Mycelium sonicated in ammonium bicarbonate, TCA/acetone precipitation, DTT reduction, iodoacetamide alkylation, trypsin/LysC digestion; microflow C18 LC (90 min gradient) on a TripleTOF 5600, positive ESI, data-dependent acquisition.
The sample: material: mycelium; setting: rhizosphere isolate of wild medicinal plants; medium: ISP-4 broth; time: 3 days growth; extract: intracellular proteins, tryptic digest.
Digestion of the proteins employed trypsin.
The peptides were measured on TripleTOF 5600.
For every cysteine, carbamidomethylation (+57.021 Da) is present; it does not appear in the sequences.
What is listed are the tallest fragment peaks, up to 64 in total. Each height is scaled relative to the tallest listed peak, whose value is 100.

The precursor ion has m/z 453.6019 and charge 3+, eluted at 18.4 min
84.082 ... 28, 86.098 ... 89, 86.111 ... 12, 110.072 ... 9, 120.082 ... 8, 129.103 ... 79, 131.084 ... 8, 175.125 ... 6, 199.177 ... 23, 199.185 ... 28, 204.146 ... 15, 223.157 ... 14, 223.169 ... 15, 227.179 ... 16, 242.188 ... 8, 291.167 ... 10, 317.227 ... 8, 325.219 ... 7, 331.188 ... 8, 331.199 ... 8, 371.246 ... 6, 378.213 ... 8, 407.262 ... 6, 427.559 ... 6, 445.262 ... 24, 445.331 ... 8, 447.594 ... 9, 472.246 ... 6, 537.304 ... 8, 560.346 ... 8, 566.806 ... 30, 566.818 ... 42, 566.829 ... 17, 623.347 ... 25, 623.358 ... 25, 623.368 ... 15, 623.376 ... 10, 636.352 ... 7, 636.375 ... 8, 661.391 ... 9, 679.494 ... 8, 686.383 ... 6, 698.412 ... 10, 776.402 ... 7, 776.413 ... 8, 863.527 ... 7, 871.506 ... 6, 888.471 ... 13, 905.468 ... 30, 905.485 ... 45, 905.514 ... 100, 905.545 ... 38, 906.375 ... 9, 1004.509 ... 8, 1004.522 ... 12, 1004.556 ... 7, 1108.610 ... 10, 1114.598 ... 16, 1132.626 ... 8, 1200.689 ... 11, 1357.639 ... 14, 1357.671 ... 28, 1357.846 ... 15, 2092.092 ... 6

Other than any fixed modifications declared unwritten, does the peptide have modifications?
Modifications to report: none.

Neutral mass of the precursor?
It comes to 1357.784 Da, via (m/z − 1.00728) × 3.

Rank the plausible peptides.
ILKDLDTDIKGK
Match confidence: 0.99

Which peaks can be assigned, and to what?
y4 2+ at 223.157, y5 +D at 560.346, y6 +T at 661.391, y6 2+ at 331.199, y7 +D at 776.413, y8 2+ +L at 445.262, y9 +D at 1004.522, y10 +K at 1132.626, y10 2+ at 566.818, y10 3+ at 378.213, y11 2+ +L at 623.358, b2 +IL at 227.179, b6 at 698.412, y1-H2O at 129.103, y10-H2O at 1114.598, a2 at 199.177, prec-H2O 3+ at 447.594, int. KDLD at 472.246, Imm-K-NH3 at 84.082, Imm-L/I at 86.098